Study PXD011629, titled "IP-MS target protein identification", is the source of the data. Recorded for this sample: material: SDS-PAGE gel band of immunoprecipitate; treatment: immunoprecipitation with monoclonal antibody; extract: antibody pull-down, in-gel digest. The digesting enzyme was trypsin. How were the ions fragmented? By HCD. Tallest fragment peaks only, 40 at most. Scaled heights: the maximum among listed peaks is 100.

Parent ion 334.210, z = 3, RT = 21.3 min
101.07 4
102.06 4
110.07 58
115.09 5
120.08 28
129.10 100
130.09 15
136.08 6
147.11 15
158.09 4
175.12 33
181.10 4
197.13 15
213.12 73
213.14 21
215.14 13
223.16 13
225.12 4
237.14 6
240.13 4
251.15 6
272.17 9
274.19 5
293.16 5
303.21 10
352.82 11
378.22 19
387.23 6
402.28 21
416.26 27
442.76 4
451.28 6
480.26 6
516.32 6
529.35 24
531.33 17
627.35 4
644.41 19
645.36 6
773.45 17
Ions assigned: y1 +K 147.11, y2 +R 303.21, y3 +V 402.28, y4 +E 531.33, y5 +L 644.41, y6 +E 773.45, y6++ 387.23, y7++ +K 451.28, y1-H2O 129.10, y1-NH3 130.09, y6-H2O++ 378.22, y7-NH3++ 442.76, imm E 102.06
Peptide matches:
1. VKELEVRK (99%)
Elemental formula: C44H81N13O13
Intensity explained: 39%
Bonds covered: 7 of 7
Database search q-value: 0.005
Source protein: NADH dehydrogenase [ubiquinone] 1 beta subcomplex subunit 5, mitochondrial (NDUFB5, O43674)
Neutral mass: 999.608 Da
Order not shown by the fragments: none